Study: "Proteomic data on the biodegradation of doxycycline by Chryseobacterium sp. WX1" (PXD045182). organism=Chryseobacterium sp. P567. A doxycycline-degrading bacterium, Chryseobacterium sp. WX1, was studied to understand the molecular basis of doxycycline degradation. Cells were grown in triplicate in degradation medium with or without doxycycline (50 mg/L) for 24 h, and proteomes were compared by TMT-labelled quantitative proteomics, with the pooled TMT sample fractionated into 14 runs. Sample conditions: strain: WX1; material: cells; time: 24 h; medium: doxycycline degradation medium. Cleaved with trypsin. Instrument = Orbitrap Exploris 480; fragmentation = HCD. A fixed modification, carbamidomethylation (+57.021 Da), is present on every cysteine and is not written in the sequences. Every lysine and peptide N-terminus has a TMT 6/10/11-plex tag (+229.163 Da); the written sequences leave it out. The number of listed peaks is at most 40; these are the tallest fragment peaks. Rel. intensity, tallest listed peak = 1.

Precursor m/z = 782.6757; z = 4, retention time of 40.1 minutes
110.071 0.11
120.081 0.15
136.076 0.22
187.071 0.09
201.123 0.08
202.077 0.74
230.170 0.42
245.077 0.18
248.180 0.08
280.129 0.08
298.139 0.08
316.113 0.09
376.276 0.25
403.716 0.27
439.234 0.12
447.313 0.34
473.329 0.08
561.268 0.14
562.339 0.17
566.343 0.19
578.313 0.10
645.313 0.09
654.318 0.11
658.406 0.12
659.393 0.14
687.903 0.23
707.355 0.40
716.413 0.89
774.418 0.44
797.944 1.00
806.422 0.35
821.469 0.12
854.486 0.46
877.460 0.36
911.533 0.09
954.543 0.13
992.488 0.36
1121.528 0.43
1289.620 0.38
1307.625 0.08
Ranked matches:
1. YGQEVADEVSILYGGSVKPDN(+0.98)AK, 99%
Modified residues: deamidation on N21 | Formula: C131[13C]12H226N29[15N]3O45 | Theoretical neutral mass: 3126.6693 Da | Precursor error: +1.4 ppm | Explained intensity: 77% | Backbone bonds with an ion: 18 of 22 | Measured neutral mass: 3126.674 Da | Order not fixed by the main ion series: Y1-Q3, S16-V17, P19-D20
Fragment annotation: 797.944 is y11²⁺; 716.413 is y10²⁺; 854.486 is y12²⁺; 774.418 is y5; 1121.528 is b8; 230.170 is intact tag; 707.355 is b4; 1289.620 is b10-H2O; 992.488 is b7; 877.460 is b6; 806.422 is b5; 447.313 is y2; 376.276 is y1; 687.903 is y9²⁺; 136.076 is immonium Y; 566.343 is y6²⁺; 245.077 is int DE; 562.339 is y3; 659.393 is y8²⁺; 954.543 is y14²⁺; 578.313 is b3; 316.113 is int ADE; 187.071 is int AD; 201.123 is int SI; 1307.625 is b10